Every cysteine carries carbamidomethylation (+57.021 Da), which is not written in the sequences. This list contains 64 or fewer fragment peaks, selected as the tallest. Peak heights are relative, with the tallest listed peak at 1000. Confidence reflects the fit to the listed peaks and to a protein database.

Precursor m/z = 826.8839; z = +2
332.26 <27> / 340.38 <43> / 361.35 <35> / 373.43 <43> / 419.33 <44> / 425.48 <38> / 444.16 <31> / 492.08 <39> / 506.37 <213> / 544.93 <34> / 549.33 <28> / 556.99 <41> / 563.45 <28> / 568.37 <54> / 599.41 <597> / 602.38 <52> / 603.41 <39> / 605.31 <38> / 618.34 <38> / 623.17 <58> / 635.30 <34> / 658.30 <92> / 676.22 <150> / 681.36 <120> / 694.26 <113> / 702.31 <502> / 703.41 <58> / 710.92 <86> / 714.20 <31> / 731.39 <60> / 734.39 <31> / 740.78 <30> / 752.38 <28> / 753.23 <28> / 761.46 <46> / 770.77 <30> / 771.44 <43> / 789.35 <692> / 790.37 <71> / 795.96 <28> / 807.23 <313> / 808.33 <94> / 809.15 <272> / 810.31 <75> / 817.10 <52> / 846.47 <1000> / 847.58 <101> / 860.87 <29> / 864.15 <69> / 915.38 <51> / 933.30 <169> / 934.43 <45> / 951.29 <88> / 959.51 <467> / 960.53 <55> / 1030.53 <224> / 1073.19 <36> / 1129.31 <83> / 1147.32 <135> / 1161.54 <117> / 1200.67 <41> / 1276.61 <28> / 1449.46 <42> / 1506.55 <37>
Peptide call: MTSGDMALGSPVSSQGK
Probability correct: 99%
Mass error: -0.8 ppm; Matched intensity: 72%; Backbone bonds with an ion: 15 of 16; Protein's organism: Oryza sativa
Matched peaks:
332.26: y3
419.33: y4
492.08: b5
506.37: y5
605.31: y6
623.17: b6
658.30: y14-18^2
676.22: b7-18
694.26: b7
702.31: y7
703.41: y7 M+1
710.92: y15^2
761.46: y16^2
771.44: y8-18
789.35: y8
790.37: y8 M+1
807.23: b8
808.33: b8 M+1
846.47: y9
847.58: y9 M+1
864.15: b9
933.30: b10-18
934.43: b10-18 M+1
951.29: b10
959.51: y10
960.53: y10 M+1
1030.53: y11
1129.31: b12-18
1147.32: b12
1161.54: y12
1276.61: y13
1449.46: b15
1506.55: b16

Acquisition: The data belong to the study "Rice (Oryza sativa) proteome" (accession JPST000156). The material is from Oryza sativa. Recorded for this sample: material: undifferentiated cultured cells; extract: tryptic digest. Proteins were proteolysed with trypsin. Spectra from LTQ Orbitrap. Fragment tolerance: 0.5 m/z.